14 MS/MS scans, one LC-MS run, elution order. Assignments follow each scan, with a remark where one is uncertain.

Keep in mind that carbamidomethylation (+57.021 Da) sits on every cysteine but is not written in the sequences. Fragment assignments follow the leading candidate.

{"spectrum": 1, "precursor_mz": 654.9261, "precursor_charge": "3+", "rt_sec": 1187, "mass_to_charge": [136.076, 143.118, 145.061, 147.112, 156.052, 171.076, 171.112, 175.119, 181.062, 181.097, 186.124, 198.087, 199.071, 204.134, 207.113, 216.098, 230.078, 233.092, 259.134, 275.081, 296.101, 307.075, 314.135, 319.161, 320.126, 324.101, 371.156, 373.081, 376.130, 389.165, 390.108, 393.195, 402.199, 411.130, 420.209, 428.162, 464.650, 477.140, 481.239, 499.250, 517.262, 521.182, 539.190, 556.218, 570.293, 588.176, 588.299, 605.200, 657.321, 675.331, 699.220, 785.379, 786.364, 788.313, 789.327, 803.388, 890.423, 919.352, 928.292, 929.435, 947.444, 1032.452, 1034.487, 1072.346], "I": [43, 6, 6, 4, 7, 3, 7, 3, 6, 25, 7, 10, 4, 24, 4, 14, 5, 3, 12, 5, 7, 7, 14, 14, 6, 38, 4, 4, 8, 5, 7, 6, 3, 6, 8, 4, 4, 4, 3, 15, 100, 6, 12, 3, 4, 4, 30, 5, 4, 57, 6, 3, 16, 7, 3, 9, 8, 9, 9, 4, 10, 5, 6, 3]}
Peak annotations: 147.112 -> y1 +K; 204.134 -> y2 +G; 319.161 -> y3 +D; 420.209 -> y4 +T; 517.262 -> y5 +P; 259.134 -> y5^2; 588.299 -> y6 +A; 675.331 -> y7 +S; 803.388 -> y8 +Q; 402.199 -> y8^2; 890.423 -> y9 +S; 947.444 -> y10 +G; 324.101 -> b2 +YC; 411.130 -> b3 +S; 539.190 -> b4 +Q; 699.220 -> b5 +C; 928.292 -> b7 +ND; 1072.346 -> b9 +SG; 186.124 -> y2-18; 499.250 -> y5-18; 570.293 -> y6-18; 657.321 -> y7-18; 785.379 -> y8-18; 786.364 -> y8-17; 393.195 -> y8-18^2; 929.435 -> y10-18; 521.182 -> b4-18; 145.061 -> int SG; 198.087 -> int SQ-18; 216.098 -> int SQ; 230.078 -> int ND; 275.081 -> int CN; 314.135 -> int PTD; 371.156 -> int PTDG; 376.130 -> int CSQ; 390.108 -> int CND; 477.140 -> int CNDS; 136.076 -> imm Y
Candidates, best first:
1. YCSQCNDSGSQSAPTDGK via the M+1 peak (0.99)
PTMs: only the fixed ones | Bond coverage: 15 of 17 | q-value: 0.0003 | From protein: VSP (GL50803_0041472, A8BBQ0) | Protein's organism: Giardia intestinalis

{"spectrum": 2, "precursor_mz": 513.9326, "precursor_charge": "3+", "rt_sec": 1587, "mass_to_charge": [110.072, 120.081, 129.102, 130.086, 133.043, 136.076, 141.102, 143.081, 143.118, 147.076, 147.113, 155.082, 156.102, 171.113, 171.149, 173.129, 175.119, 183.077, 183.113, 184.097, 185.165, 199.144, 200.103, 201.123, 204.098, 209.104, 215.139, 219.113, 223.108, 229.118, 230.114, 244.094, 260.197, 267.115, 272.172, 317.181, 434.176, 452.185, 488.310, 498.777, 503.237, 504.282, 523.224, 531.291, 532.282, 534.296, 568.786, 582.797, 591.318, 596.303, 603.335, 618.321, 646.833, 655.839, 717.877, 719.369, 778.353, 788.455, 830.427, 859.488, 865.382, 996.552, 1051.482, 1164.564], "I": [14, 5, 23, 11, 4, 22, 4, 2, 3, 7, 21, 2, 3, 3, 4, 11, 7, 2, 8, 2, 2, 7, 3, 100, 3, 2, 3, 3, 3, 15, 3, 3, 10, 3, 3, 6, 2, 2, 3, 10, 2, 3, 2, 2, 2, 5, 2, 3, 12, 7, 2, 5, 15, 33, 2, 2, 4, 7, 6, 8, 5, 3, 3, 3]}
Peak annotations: 147.113 -> y1 +K; 260.197 -> y2 +I; 488.310 -> y4 +EV; 603.335 -> y5 +D; 788.455 -> y7 +GK; 859.488 -> y8 +A; 996.552 -> y9 +H; 498.777 -> y9^2; 534.296 -> y10^2 +A; 591.318 -> y11^2 +N; 655.839 -> y12^2 +E; 229.118 -> b2 +DL; 1051.482 -> b10; 129.102 -> y1-18; 130.086 -> y1-17; 646.833 -> y12-18^2; 201.123 -> a2; 209.104 -> int AH; 244.094 -> int EN; 110.072 -> imm H
Candidates, best first:
1. DLENAHAGKDEVIK via the M+1 peak (0.99)
PTMs: none | Bond coverage: 10 of 13 | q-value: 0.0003 | From protein: Axoneme-associated protein GASP-180 (GL50803_0016745, A8BBT5) | Protein's organism: Giardia intestinalis

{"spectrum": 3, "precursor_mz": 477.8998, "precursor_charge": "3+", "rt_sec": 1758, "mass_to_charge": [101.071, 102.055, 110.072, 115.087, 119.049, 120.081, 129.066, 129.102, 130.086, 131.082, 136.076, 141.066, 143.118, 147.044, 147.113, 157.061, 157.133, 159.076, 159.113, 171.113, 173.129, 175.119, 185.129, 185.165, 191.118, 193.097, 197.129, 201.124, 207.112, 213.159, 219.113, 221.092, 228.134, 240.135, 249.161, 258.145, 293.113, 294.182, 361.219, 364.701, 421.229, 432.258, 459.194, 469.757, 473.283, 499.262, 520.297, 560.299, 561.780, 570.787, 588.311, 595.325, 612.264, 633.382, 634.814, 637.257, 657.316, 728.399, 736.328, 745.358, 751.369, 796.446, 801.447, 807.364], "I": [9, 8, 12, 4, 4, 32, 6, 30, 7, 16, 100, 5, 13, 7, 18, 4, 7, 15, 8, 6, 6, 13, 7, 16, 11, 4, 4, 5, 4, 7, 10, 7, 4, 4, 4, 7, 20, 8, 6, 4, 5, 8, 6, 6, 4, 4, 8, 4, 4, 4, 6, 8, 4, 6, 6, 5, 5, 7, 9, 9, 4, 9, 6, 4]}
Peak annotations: 147.113 -> y1 +K; 801.447 -> y7; 469.757 -> y8^2 +H; 570.787 -> y10^2 +SN(deam); 634.814 -> y12^2 +GA; 221.092 -> b2 +YG; 129.102 -> y1-18; 130.086 -> y1-17; 258.145 -> y2-18; 561.780 -> y10-18^2; 193.097 -> a2; 101.071 -> imm Q; 102.055 -> imm E; 110.072 -> imm H; 136.076 -> imm Y
Candidates, best first:
1. YGASN(deam)HNALVQEK (0.80)
2. another sequence or form (0.20)

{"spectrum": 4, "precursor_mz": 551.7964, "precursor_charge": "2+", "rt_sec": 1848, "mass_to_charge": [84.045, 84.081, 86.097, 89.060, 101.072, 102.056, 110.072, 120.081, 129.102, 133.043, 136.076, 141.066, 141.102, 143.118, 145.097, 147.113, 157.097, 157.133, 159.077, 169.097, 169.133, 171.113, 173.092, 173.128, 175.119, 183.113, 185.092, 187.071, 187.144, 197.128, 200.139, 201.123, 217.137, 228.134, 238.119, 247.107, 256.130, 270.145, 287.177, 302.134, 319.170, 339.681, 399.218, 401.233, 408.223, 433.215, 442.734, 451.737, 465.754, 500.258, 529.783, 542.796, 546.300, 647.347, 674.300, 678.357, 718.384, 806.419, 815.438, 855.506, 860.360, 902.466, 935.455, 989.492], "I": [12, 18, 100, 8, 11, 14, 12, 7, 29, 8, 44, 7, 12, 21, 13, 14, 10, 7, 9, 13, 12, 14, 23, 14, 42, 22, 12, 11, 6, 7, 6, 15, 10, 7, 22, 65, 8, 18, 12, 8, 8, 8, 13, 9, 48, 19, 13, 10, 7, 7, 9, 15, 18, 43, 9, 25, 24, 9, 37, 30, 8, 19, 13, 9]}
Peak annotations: 175.119 -> y1 +R; 319.170 -> y3 +SG; 989.492 -> y10; 399.218 -> b4; 157.133 -> a2; 542.796 -> p-18^2; 84.045 -> imm E-18; 84.081 -> imm K-17; 86.097 -> imm L/I; 102.056 -> imm E
Candidates, best first:
1. IADVAEKGSGR (0.15)
2. LSASPSQASVR (0.15)
3. another sequence or form (0.70)
Another sequence also explains some of the peaks.

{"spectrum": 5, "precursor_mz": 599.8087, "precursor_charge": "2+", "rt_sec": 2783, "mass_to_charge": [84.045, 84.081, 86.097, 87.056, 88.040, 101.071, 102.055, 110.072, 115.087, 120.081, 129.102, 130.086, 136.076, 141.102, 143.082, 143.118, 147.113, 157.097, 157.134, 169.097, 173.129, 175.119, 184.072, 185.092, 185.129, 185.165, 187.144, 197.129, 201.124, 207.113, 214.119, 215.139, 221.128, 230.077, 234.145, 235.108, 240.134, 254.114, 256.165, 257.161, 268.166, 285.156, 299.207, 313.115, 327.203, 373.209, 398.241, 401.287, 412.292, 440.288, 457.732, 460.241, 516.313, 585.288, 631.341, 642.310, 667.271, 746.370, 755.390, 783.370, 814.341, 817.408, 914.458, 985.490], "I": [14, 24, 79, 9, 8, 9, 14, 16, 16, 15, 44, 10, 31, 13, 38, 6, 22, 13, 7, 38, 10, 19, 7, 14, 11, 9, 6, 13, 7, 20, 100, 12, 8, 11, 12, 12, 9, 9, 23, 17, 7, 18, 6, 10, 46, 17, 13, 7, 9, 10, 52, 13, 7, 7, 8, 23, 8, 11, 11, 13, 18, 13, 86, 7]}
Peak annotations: 175.119 -> y1 +R; 401.287 -> y3 +LL; 516.313 -> y4 +D; 631.341 -> y5 +D; 746.370 -> y6 +D; 817.408 -> y7 +A; 914.458 -> y8 +P; 457.732 -> y8^2; 985.490 -> y9 +A; 143.082 -> b2 +AA; 214.119 -> b3 +A; 285.156 -> b4 +A; 115.087 -> a2; 257.161 -> a4; 240.134 -> int AAP; 86.097 -> imm L/I; 88.040 -> imm D
Candidates, best first:
1. AAAAPADDDLLR (0.99)
PTMs: none | Bond coverage: 9 of 11 | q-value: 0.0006 | From protein: Coiled-coil protein (GL50803_00113677, A0A644F1V6) | Protein's organism: Giardia intestinalis

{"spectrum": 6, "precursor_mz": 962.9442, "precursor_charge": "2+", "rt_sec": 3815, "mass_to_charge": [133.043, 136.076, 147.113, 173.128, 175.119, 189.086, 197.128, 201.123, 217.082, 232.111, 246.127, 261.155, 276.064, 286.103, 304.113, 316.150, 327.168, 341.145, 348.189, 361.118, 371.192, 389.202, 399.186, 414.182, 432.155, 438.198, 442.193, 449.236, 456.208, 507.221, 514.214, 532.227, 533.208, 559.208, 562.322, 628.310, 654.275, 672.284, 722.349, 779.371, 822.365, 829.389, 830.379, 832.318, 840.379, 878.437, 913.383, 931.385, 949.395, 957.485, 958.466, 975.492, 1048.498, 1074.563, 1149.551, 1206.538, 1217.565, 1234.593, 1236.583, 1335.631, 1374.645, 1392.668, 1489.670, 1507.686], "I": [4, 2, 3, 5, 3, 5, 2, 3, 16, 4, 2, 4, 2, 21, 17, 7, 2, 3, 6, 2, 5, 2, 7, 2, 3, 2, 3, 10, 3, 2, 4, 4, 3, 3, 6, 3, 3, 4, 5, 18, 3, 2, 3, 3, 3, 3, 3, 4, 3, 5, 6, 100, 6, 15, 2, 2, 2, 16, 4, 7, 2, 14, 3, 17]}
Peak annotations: 147.113 -> y1 +K; 261.155 -> y2 +N; 348.189 -> y3 +S; 449.236 -> y4 +T; 562.322 -> y5 +L; 722.349 -> y6 +C; 779.371 -> y7 +G; 878.437 -> y8 +V; 975.492 -> y9 +P; 1074.563 -> y10 +V; 1234.593 -> y11 +C; 1335.631 -> y12 +T; 1392.668 -> y13 +G; 1507.686 -> y14 +D; 217.082 -> b2 +SE; 304.113 -> b3 +S; 532.227 -> b5 +ID; 949.395 -> b9; 957.485 -> y9-18; 958.466 -> y9-17; 1217.565 -> y11-17; 1374.645 -> y13-18; 1489.670 -> y14-18; 286.103 -> b3-18; 399.186 -> b4-18; 514.214 -> b5-18; 672.284 -> b7-18; 832.318 -> b8-18; 931.385 -> b9-18; 189.086 -> a2; 173.128 -> int SI-28; 197.128 -> int VP; 201.123 -> int SI; 316.150 -> int SID; 414.182 -> int PVGC; 628.310 -> int PVGCLT; 133.043 -> imm C(cam)
Candidates, best first:
1. SESIDGTCVPVGCLTSNK via the M+1 peak (0.99)
PTMs: only the fixed ones | Bond coverage: 16 of 17 | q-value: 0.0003 | From protein: High cysteine membrane protein EGF-like (GL50803_00114626, A8BWG3) | Protein's organism: Giardia intestinalis

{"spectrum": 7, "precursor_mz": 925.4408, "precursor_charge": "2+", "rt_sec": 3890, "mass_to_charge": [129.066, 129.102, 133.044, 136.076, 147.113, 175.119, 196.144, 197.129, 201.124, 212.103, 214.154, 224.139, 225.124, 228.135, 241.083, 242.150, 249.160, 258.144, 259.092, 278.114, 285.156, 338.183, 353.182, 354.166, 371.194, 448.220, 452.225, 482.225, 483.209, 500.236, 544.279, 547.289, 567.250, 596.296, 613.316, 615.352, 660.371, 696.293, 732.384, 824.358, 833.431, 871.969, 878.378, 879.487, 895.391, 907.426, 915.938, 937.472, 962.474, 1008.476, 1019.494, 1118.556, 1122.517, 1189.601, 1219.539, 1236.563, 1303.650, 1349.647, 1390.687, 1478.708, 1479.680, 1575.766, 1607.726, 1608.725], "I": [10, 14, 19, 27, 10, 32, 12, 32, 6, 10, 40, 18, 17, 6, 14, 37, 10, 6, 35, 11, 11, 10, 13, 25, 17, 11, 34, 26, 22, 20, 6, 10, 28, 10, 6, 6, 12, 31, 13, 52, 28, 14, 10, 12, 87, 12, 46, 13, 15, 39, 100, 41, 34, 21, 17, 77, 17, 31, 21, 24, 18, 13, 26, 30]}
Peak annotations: 175.119 -> y1 +R; 338.183 -> y2 +Y; 452.225 -> y3 +N; 567.250 -> y4 +D; 696.293 -> y5 +E; 824.358 -> y6 +Q; 895.391 -> y7 +A; 1008.476 -> y8 +L; 1122.517 -> y9 +N; 1236.563 -> y10 +N; 1349.647 -> y11 +I; 1607.726 -> y13 +EE; 242.150 -> b2 +QL; 371.194 -> b3 +E; 500.236 -> b4 +E; 613.316 -> b5 +I; 1219.539 -> y10-17; 224.139 -> b2-18; 225.124 -> b2-17; 353.182 -> b3-18; 354.166 -> b3-17; 482.225 -> b4-18; 483.209 -> b4-17; 596.296 -> b5-17; 937.472 -> b8-17; 214.154 -> a2; 915.938 -> p-18^2; 228.135 -> int IN; 241.083 -> int EE-18; 259.092 -> int EE; 278.114 -> int NY; 136.076 -> imm Y; 1608.725 -> y13 M+1
Candidates, best first:
1. QLEEINNLAQEDNYR via the M+1 peak (0.99)
PTMs: none | Bond coverage: 13 of 14 | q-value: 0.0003 | From protein: Uncharacterized protein (GL50803_0096570, A8BN04) | Protein's organism: Giardia intestinalis

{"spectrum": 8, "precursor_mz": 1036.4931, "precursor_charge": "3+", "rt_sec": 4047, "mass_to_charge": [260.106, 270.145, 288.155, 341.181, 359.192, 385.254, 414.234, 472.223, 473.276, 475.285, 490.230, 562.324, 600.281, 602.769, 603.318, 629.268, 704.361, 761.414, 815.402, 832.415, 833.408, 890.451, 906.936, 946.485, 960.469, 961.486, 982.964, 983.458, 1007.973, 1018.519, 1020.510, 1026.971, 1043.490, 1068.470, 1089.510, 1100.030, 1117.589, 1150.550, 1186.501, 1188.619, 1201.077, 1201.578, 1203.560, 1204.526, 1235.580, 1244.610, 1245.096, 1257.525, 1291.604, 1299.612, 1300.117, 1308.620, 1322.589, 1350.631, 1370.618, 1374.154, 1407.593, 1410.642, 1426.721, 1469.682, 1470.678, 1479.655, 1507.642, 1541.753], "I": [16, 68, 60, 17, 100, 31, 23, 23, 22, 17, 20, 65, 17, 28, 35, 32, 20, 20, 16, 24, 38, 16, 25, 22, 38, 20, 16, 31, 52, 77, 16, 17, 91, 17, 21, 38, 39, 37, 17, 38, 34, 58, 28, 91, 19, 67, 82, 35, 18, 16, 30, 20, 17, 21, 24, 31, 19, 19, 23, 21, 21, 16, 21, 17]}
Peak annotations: 475.285 -> y5; 761.414 -> y8 +ANT; 890.451 -> y9 +E; 961.486 -> y10 +A; 1018.519 -> y11 +G; 1117.589 -> y12 +V; 1188.619 -> y13 +A; 1426.721 -> y15 +TH; 1541.753 -> y16 +D; 906.936 -> y19^2 +GDV; 1007.973 -> y21^2 +SD; 1043.490 -> y22^2 +A; 1100.030 -> y23^2 +L; 1150.550 -> y24^2 +T; 1201.077 -> y25^2 +T; 1244.610 -> y26^2 +S; 1308.620 -> y27^2 +Q; 1374.154 -> y28^2 +M; 288.155 -> b3 +SSL; 359.192 -> b4 +A; 490.230 -> b5 +M; 1020.510 -> b10; 1350.631 -> b14; 1235.580 -> y26-18^2; 1299.612 -> y27-18^2; 1300.117 -> y27-17^2; 270.145 -> b3-18; 341.181 -> b4-18; 472.223 -> b5-18; 600.281 -> b6-18; 260.106 -> int MQ; 1201.578 -> y25^2 M+1
Candidates, best first:
1. SSLAMQSTTLASDGDVDTHAVGAEANTGTLGK via the M+2 peak (0.99)
PTMs: none | Bond coverage: 20 of 31 | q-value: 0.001 | From protein: Alpha-19 giardin (GL50803_004026, E2RTW5) | Protein's organism: Giardia intestinalis

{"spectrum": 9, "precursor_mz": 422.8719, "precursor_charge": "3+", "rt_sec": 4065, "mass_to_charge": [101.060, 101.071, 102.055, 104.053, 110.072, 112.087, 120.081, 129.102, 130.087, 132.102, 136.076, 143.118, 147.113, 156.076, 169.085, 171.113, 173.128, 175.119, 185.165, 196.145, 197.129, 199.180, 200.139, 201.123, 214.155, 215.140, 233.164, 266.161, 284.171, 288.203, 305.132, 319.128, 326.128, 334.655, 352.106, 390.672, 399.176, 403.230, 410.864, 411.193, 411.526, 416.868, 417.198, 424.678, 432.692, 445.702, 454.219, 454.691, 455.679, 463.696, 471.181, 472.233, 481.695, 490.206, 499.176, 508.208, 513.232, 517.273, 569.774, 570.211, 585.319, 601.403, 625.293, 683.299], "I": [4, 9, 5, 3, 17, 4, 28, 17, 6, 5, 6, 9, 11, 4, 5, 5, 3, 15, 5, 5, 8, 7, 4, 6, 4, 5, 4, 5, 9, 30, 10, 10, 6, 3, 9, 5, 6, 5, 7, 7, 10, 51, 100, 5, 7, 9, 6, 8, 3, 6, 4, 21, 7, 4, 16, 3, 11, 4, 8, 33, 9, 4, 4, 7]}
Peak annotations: 175.119 -> y1 +R; 288.203 -> y2 +L; 403.230 -> y3 +D; 517.273 -> y4 +N; 463.696 -> y7^2 +E(ca)EL; 513.232 -> y8^2 +V; 569.774 -> y9^2 +L; 508.208 -> b4; 454.691 -> y7-18^2; 101.071 -> a1; 214.155 -> a2; 416.868 -> p-18^3; 417.198 -> p-17^3; 102.055 -> imm E; 112.087 -> imm R-17
Candidates, best first:
1. QLVEELNDLR plus a calcium ion in place of two protons (+37.947 Da), site not determined (0.90)
From protein: Median body protein (GL50803_0016343, A8BER9) | Protein's organism: Giardia intestinalis

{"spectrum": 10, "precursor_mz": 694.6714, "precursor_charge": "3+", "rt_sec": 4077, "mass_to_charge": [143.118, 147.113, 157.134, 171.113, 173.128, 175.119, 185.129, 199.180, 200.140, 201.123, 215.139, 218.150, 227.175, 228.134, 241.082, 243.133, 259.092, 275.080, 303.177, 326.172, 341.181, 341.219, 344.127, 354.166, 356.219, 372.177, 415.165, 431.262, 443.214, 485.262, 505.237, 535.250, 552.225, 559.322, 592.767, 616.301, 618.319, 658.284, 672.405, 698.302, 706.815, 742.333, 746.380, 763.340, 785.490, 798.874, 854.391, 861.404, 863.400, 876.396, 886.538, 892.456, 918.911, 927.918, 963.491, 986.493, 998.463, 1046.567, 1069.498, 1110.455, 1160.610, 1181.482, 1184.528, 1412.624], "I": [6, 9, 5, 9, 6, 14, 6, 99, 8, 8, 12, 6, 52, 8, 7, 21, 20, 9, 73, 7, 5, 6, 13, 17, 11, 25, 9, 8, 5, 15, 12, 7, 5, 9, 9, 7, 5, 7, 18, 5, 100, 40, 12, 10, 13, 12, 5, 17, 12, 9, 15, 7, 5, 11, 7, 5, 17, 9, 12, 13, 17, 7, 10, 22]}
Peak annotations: 175.119 -> y1 +R; 303.177 -> y2 +Q; 505.237 -> y4 +SD; 618.319 -> y5 +I; 746.380 -> y6 +Q; 861.404 -> y7 +D; 998.463 -> y8 +H; 1069.498 -> y9 +A; 535.250 -> y9^2; 1184.528 -> y10 +D; 592.767 -> y10^2; 658.284 -> y11^2 +M; 1412.624 -> y12 +P; 706.815 -> y12^2; 742.333 -> y13^2 +A; 798.874 -> y14^2 +L; 863.400 -> y15^2 +E; 927.918 -> y16^2 +E; 227.175 -> b2 +LL; 356.219 -> b3 +E; 485.262 -> b4 +E; 698.302 -> y12-17^2; 854.391 -> y15-18^2; 918.911 -> y16-18^2; 199.180 -> a2; 157.134 -> int LA-28; 173.128 -> int IS-28; 185.129 -> int LA; 201.123 -> int IS; 215.139 -> int LE-28; 241.082 -> int EE-18; 243.133 -> int LE; 259.092 -> int EE; 344.127 -> int PMD; 354.166 -> int LEE-18; 372.177 -> int LEE; 415.165 -> int APMD; 443.214 -> int EELA; 552.225 -> int PMDAH
Candidates, best first:
1. LLEELAPMDAHDQISDQR via the M+1 peak (0.99)
PTMs: none | Bond coverage: 15 of 17 | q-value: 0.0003 | From protein: Uncharacterized protein (GL50803_0011105, A8B602) | Protein's organism: Giardia intestinalis

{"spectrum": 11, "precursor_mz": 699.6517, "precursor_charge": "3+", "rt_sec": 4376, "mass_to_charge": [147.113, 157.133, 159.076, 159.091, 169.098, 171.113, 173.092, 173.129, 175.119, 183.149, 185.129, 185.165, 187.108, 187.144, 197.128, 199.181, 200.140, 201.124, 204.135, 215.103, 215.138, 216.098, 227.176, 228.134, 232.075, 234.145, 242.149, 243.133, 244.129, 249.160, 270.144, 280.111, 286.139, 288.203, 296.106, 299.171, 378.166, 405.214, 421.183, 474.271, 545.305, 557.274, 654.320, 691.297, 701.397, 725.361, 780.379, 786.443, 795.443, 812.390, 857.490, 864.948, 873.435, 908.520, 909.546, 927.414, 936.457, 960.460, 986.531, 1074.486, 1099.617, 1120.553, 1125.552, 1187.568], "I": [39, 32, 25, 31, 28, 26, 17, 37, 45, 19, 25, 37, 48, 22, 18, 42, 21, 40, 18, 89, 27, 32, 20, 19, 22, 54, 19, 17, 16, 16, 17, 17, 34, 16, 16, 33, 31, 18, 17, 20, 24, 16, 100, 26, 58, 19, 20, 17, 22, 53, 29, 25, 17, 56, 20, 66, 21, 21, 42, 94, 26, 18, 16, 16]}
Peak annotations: 147.113 -> y1 +K; 234.145 -> y2 +S; 654.320 -> y6; 725.361 -> y7 +A; 812.390 -> y8 +S; 927.414 -> y9 +D; 1074.486 -> y10 +F; 1187.568 -> y11 +I; 215.103 -> b2 +VD; 286.139 -> b3 +A; 187.108 -> a2; 421.183 -> int PHAD
Candidates, best first:
1. VDACFTTNIFDSAPHADSK via the M+1 peak (0.99)
PTMs: only the fixed ones | Bond coverage: 10 of 18 | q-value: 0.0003 | From protein: Uncharacterized protein (GL50803_004266, A8BUI2) | Protein's organism: Giardia intestinalis

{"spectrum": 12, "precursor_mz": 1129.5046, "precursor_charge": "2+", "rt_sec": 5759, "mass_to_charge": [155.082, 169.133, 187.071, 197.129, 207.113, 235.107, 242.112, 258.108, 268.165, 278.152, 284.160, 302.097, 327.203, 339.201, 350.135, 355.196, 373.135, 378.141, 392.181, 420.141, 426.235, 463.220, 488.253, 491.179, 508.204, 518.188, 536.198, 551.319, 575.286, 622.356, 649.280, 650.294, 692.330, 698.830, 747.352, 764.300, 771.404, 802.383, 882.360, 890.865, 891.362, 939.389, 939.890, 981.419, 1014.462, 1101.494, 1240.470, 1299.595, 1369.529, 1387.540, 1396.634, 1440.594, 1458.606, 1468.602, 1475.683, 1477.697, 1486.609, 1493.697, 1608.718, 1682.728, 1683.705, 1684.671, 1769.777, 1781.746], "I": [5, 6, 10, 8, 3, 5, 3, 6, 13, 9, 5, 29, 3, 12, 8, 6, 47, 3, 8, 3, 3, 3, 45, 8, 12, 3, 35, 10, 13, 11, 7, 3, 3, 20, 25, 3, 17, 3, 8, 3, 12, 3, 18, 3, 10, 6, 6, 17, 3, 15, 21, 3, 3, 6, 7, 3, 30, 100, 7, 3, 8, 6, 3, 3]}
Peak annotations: 278.152 -> y2 +MK; 802.383 -> y6; 1014.462 -> y8 +PD; 1101.494 -> y9 +S; 1299.595 -> y11 +PT; 650.294 -> y11^2; 1396.634 -> y12 +P; 698.830 -> y12^2; 1493.697 -> y13 +P; 747.352 -> y13^2; 1608.718 -> y14 +D; 187.071 -> b2 +DA; 302.097 -> b3 +D; 373.135 -> b4 +A; 536.198 -> b5 +Y; 649.280 -> b6 +I; 764.300 -> b7 +D; 1475.683 -> y13-18; 518.188 -> b5-18; 508.204 -> a5; 207.113 -> int AY-28; 235.107 -> int AY; 258.108 -> int ADA; 350.135 -> int DAY; 392.181 -> int YID; 463.220 -> int DAYI
Candidates, best first:
1. DADAYIDPPPTSPDEFTFMK via the M+1 peak (0.99)
PTMs: none | Bond coverage: 12 of 19 | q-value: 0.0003 | From protein: Kinase, AGC PKA (GL50803_0086444, E2RTR4) | Protein's organism: Giardia intestinalis

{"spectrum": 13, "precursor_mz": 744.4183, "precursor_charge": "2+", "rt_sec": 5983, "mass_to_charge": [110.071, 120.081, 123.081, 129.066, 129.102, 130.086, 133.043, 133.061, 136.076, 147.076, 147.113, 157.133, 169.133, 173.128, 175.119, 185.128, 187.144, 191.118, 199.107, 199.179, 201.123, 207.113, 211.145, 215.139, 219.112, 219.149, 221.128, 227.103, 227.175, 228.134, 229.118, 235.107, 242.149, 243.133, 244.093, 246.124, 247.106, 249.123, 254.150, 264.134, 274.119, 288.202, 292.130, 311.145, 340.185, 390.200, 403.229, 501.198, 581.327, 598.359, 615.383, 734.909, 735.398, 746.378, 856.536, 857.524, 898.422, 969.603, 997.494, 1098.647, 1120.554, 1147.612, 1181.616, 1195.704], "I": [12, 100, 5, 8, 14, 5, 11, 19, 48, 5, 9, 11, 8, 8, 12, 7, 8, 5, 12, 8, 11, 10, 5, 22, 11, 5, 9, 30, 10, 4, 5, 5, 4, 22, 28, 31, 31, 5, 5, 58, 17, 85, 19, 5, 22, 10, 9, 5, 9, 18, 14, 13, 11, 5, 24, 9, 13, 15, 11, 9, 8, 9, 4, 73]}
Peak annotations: 175.119 -> y1 +R; 288.202 -> y2 +I; 403.229 -> y3 +D; 615.383 -> y5 +IV; 856.536 -> y7 +LQ; 969.603 -> y8 +L; 1098.647 -> y9 +E; 1195.704 -> y10 +P; 598.359 -> y10^2; 292.130 -> b2 +QY; 274.119 -> b2-18; 501.198 -> b4-17; 1181.616 -> b10-18; 264.134 -> a2; 734.909 -> p-18^2; 735.398 -> p-17^2; 199.107 -> int PE-28; 199.179 -> int LL-28; 201.123 -> int DI-28; 215.139 -> int EL-28; 227.103 -> int PE; 227.175 -> int LL; 229.118 -> int DI; 242.149 -> int LQ; 243.133 -> int EL; 340.185 -> int PEL; 581.327 -> int PELLQ; 136.076 -> imm Y
Candidates, best first:
1. QYPELLQIVDIR via the M+1 peak (0.99)
PTMs: none | Bond coverage: 8 of 11 | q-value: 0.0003 | From protein: Leucine-rich repeat protein (GL50803_004039, E2RU25) | Protein's organism: Giardia intestinalis

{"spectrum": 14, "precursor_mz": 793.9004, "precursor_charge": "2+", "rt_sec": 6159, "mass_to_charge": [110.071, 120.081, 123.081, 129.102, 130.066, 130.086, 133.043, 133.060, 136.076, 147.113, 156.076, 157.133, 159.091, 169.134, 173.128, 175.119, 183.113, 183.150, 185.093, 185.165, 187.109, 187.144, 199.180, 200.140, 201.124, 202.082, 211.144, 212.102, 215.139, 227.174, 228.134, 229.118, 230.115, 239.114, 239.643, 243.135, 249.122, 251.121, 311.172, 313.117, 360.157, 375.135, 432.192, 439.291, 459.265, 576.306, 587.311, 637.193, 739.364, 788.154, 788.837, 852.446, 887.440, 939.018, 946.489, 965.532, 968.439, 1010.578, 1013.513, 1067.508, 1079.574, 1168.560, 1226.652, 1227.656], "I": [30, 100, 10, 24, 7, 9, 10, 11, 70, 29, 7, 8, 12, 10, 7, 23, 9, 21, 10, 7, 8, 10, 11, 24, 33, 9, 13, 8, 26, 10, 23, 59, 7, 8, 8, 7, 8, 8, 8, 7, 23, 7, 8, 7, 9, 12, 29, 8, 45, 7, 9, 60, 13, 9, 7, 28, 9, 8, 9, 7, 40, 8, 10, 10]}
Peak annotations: 147.113 -> y1 +K; 739.364 -> y6; 852.446 -> y7 +L; 965.532 -> y8 +L; 1079.574 -> y9 +N; 1226.652 -> y10 +F; 229.118 -> b2 +ID; 360.157 -> b3 +M; 129.102 -> y1-18; 130.086 -> y1-17; 201.124 -> a2; 187.109 -> int SV; 199.180 -> int LL-28; 200.140 -> int NL-28; 227.174 -> int LL; 228.134 -> int NL; 120.081 -> imm F; 136.076 -> imm Y; 1227.656 -> y10 M+1
Candidates, best first:
1. IDMFNLLYNESVK via the M+1 peak (0.99)
PTMs: none | Bond coverage: 7 of 12 | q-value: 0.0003 | From protein: Ankyrin repeat protein 1 (GL50803_0024842, A8B3A0) | Protein's organism: Giardia intestinalis

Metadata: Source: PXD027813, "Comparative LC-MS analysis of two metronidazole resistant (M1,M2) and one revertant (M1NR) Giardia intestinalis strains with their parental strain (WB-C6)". Source organism: Giardia lamblia ATCC 50803. Proteomic comparison of two UV-mutagenesis-derived, in vitro selected metronidazole-resistant Giardia intestinalis lines (M1, M2) and a spontaneous sensitive revertant (M1NR) with their parental line WB-C6, to find changes underlying metronidazole resistance. Four replicates per line were grown without metronidazole; M1 was also grown with 20 µM metronidazole. Sample details: material: trophozoite cells; medium: TYI-S-33; strain: WB-C6; genotype: parental, metronidazole sensitive. enzyme=trypsin. Measured on Q Exactive Plus (HCD).